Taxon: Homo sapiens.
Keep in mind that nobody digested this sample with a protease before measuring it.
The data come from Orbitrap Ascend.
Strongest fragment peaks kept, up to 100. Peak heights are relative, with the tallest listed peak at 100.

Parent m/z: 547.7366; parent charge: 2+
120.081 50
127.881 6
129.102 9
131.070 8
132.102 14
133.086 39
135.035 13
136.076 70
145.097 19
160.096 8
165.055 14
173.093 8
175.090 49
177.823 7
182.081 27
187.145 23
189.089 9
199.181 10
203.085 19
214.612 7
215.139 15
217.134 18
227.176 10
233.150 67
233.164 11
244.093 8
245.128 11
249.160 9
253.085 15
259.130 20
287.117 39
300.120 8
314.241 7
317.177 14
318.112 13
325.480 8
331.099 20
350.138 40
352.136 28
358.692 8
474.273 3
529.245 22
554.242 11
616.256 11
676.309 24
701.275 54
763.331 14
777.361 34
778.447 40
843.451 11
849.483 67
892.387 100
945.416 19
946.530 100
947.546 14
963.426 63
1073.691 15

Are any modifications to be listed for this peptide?
No modification to report.

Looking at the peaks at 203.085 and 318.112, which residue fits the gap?
The difference is 115.027, which corresponds to aspartate (D), residue mass 115.027.

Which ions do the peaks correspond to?
m/z 892.387: y(7)
m/z 963.426: y(8)
m/z 120.081: F immonium
m/z 175.090: a(2)
m/z 287.117: y(2)
m/z 777.361: y(6)
m/z 676.309: y(5)
m/z 529.245: y(4)
m/z 945.416: b(8)
m/z 203.085: b(2)
m/z 318.112: b(3)

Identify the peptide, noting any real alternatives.
MADTFLEHM [firm, 99%]

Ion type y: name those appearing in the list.
y2, y4, y5, y6, y7 and y8.